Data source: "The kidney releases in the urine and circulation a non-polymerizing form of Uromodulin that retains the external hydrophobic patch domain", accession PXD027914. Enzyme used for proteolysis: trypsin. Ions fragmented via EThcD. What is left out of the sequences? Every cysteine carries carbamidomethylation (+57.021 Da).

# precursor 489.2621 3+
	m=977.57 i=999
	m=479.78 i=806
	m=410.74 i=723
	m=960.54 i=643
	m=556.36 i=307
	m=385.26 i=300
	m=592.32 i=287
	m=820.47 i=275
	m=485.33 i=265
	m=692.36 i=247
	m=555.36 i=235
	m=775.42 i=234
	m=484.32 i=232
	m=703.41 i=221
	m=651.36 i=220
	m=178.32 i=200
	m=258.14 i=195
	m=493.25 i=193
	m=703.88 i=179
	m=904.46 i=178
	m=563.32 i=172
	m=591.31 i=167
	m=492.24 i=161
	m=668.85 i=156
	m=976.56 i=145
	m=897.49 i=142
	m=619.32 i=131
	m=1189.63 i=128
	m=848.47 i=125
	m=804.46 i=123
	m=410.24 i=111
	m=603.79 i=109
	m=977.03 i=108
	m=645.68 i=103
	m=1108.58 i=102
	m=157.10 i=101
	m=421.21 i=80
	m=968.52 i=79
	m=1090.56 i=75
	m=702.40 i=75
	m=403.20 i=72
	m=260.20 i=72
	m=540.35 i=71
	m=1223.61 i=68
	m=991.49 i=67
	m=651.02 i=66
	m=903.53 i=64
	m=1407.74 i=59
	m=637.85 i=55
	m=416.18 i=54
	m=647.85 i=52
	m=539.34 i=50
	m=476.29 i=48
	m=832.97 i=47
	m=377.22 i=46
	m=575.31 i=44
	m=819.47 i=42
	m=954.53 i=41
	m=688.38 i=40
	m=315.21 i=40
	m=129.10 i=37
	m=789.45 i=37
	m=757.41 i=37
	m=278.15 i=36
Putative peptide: LM[Oxidation]VVSERYPDLK, very high, 99%
Chemical formula: C65H108N16O20S; Backbone bonds with an ion: 9 of 11; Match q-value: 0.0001
Peaks accounted for: y1-H2O at 129.10, y2 at 260.20, c2 at 278.15, c3 at 377.22, c4 at 476.29, c5 at 563.32, b10 2+ at 603.79, z5 at 619.32, c11 2+ at 668.85, c6 at 692.36, z6 at 775.42, c7 at 848.47, z7 at 904.46, z8 at 991.49, z9 at 1090.56, c9 at 1108.58, z10 at 1189.63, c10 at 1223.61